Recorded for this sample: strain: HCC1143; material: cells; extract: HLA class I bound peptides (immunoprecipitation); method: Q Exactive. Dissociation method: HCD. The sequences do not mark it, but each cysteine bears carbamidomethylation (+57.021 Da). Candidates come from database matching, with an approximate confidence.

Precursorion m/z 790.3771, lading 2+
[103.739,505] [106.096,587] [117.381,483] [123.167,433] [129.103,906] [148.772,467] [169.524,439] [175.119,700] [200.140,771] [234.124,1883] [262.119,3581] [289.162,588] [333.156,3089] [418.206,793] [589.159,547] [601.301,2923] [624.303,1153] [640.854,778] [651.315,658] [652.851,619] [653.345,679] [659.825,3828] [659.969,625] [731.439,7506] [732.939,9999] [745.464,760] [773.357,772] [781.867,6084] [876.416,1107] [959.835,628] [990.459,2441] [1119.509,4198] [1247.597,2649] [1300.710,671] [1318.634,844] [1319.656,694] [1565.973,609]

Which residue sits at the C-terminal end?
That is arginine (R).

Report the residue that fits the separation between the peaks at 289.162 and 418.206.
They sit 129.044 apart, and that matches glutamate (E) (residue mass 129.043).

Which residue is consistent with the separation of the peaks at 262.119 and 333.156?
Between the peaks lies a gap of 71.037, matching alanine (A), for which the residue mass is 71.037.

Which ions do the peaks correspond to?
175.119 is y1 +R, 289.162 is y2 +N, 418.206 is y3 +E, 876.416 is y7, 990.459 is y8 +N, 1119.509 is y9 +E, 1247.597 is y10 +K, 624.303 is y10++, 1318.634 is y11 +A, 659.825 is y11++, 262.119 is b2 +NF, 333.156 is b3 +A, 773.357 is b7-H2O, 234.124 is a2, 781.867 is precursor-NH3++, 200.140 is int(AK)

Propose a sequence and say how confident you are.
NFAKENSENKENR (prob. 0.99)

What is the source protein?
Ubiquitin-associated protein 2 (UBAP2, Q5T6F2), residues 108 to 120.